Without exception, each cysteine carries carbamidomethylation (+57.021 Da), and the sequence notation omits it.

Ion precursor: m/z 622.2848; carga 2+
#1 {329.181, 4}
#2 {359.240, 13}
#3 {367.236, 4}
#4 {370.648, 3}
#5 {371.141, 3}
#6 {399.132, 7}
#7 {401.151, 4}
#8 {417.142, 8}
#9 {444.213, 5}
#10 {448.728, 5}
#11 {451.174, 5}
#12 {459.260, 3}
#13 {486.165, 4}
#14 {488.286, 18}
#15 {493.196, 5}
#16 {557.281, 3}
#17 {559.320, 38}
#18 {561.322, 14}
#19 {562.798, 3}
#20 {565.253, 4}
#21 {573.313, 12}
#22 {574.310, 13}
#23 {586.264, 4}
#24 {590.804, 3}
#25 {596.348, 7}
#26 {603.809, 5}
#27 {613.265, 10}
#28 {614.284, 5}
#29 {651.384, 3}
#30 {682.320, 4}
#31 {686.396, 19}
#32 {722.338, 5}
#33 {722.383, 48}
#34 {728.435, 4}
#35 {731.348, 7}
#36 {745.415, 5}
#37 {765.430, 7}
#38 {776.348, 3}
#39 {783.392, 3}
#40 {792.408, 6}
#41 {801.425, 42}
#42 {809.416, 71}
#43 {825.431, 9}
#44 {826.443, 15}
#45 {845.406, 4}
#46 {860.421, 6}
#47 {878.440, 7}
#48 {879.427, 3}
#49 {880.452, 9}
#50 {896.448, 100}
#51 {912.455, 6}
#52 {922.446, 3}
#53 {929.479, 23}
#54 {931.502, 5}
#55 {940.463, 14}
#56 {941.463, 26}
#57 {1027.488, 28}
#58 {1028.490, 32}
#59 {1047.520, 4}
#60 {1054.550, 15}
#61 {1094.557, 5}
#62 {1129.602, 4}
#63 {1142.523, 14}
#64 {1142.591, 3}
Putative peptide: TDMSSYAEALR (99%)
Mods: none
Formula: C51H82N14O20S
Precursor mass error: -0.0 ppm
Bond coverage: 8 of 10
Precursor neutral mass: 1242.555 Da
Marked peaks:
#1 {329.181, 4} ?
#2 {359.240, 13} y3
#3 {367.236, 4} ?
#4 {370.648, 3} ?
#5 {371.141, 3} ?
#6 {399.132, 7} ?
#7 {401.151, 4} ?
#8 {417.142, 8} b4-H2O
#9 {444.213, 5} ?
#10 {448.728, 5} y8 2+
#11 {451.174, 5} ?
#12 {459.260, 3} ?
#13 {486.165, 4} ?
#14 {488.286, 18} y4
#15 {493.196, 5} ?
#16 {557.281, 3} ?
#17 {559.320, 38} y5
#18 {561.322, 14} ?
#19 {562.798, 3} ?
#20 {565.253, 4} ?
#21 {573.313, 12} ?
#22 {574.310, 13} ?
#23 {586.264, 4} ?
#24 {590.804, 3} ?
#25 {596.348, 7} ?
#26 {603.809, 5} ?
#27 {613.265, 10} ?
#28 {614.284, 5} ?
#29 {651.384, 3} ?
#30 {682.320, 4} ?
#31 {686.396, 19} ?
#32 {722.338, 5} ?
#33 {722.383, 48} y6
#34 {728.435, 4} ?
#35 {731.348, 7} ?
#36 {745.415, 5} ?
#37 {765.430, 7} ?
#38 {776.348, 3} ?
#39 {783.392, 3} ?
#40 {792.408, 6} ?
#41 {801.425, 42} ?
#42 {809.416, 71} y7
#43 {825.431, 9} ?
#44 {826.443, 15} ?
#45 {845.406, 4} ?
#46 {860.421, 6} ?
#47 {878.440, 7} y8-H2O
#48 {879.427, 3} y8-NH3
#49 {880.452, 9} ?
#50 {896.448, 100} y8
#51 {912.455, 6} ?
#52 {922.446, 3} ?
#53 {929.479, 23} ?
#54 {931.502, 5} ?
#55 {940.463, 14} ?
#56 {941.463, 26} ?
#57 {1027.488, 28} y9
#58 {1028.490, 32} y9 13C
#59 {1047.520, 4} ?
#60 {1054.550, 15} ?
#61 {1094.557, 5} ?
#62 {1129.602, 4} ?
#63 {1142.523, 14} y10
#64 {1142.591, 3} ?

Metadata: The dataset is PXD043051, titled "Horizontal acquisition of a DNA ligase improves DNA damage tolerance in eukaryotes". Sample species: Adineta vaga. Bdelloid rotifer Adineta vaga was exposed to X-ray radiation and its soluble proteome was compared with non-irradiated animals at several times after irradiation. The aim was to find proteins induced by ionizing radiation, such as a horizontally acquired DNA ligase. Experimental condition: material: whole animal soluble protein extract. For digestion, trypsin was used. Spectrometer: timsTOF Pro.